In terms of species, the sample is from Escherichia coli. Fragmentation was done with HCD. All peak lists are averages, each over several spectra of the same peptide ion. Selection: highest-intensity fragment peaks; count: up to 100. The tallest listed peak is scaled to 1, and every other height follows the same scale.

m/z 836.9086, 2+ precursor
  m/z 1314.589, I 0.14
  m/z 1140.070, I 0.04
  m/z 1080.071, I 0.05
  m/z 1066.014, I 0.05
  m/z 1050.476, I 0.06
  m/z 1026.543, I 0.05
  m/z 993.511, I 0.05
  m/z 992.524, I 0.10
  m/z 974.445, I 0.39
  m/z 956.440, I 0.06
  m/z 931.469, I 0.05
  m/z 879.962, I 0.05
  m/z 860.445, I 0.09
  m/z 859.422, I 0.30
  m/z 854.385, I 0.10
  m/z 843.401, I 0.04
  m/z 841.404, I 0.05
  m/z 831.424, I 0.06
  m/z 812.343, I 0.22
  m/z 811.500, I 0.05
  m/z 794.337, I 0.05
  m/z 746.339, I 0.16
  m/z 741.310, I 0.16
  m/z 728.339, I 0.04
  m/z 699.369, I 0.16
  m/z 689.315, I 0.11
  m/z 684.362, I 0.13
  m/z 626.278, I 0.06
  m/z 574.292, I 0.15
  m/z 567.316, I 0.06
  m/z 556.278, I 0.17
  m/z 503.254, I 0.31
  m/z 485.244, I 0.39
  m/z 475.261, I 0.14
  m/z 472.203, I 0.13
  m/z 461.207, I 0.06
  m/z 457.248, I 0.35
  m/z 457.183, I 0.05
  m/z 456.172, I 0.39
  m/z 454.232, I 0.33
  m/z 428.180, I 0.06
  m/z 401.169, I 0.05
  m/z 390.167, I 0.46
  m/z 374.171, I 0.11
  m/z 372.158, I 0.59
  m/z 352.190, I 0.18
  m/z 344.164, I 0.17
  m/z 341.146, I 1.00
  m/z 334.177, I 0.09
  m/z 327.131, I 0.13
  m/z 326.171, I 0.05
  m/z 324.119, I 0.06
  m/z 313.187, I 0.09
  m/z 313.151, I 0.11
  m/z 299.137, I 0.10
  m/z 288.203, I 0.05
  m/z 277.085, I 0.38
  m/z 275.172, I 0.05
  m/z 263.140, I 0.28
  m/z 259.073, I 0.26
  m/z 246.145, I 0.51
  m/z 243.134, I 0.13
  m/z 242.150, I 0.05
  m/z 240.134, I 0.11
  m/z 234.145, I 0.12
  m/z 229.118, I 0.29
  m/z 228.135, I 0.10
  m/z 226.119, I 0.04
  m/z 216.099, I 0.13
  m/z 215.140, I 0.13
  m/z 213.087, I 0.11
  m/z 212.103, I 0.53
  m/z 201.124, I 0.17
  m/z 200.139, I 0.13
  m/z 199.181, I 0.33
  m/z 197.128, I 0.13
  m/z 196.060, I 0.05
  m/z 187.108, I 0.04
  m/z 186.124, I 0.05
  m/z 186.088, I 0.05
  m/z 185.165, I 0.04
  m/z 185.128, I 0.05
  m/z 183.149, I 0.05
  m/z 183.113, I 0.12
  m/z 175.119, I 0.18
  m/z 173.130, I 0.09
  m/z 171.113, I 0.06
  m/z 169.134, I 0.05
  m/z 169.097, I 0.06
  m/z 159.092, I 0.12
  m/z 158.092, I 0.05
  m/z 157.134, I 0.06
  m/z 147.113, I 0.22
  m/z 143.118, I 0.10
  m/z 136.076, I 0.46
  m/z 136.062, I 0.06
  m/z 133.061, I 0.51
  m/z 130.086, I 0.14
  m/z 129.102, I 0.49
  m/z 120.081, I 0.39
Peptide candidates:
- EM[Oxidation]LIADGIDPNELLN: 99%
PTMs: oxidation on M2 | Elemental formula: C71H117N17O27S | Intensity explained: 48% | Bonds covered: 11 of 14 | Order not shown by the fragments: E1-M2, P10-E12
Interpreted peaks: y_1 = 133.06; y_2 = 246.15; y_6 = 699.37; b_2 = 277.09; b_3 = 390.17; b_4 = 503.25; b_5 = 574.29; b_6 = 689.32; b_7 = 746.34; b_8 = 859.42; b_9 = 974.45; b_12 = 1314.59; y_2-H2O = 228.14; y_2-NH3 = 229.12; b_2-CH4SO = 213.09; b_2-H2O = 259.07; b_3-CH4SO = 326.17; b_3-H2O = 372.16; b_4-H2O = 485.24; b_5-H2O = 556.28; b_9-H2O = 956.44; a_4 = 475.26; a_8 = 831.42; internal DPN = 327.13; internal PNE = 341.15; internal DGID = 401.17; internal PNEL = 454.23; internal DPNE = 456.17; internal PNELL = 567.32; internal DPNE M+1 = 457.18